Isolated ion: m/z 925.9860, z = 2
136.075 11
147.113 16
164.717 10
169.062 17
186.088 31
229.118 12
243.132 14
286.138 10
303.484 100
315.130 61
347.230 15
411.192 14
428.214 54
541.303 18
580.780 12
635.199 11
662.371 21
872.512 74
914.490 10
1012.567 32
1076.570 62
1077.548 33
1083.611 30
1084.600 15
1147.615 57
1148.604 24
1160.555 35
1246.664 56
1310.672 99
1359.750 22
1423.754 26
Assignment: GQELIYAGM(ox)PISEVLSK (confidence 0.99)
Formula: C82H135N19O27S
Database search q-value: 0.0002
Measured neutral mass: 1849.957 Da
Order not fixed by the main ion series: G1-Q2, G8-M9, P10-I11, S12-V14, L15-S16
Matched peaks:
m/z 136.075: immonium Y
m/z 147.113: y1
m/z 169.062: b2-17
m/z 186.088: b2
m/z 229.118: int EV
m/z 315.130: b3
m/z 347.230: y3
m/z 411.192: b4-17
m/z 428.214: b4
m/z 541.303: b5
m/z 662.371: y6
m/z 872.512: y8
m/z 1012.567: y10-64
m/z 1076.570: y10
m/z 1083.611: y11-64
m/z 1147.615: y11
m/z 1246.664: y12-64
m/z 1310.672: y12
m/z 1359.750: y13-64
m/z 1423.754: y13

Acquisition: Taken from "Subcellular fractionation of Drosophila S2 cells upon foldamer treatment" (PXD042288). Taxonomy: Drosophila melanogaster. The proteins had been digested by trypsin. MS instrument: Q Exactive HF | fragmentation: HCD.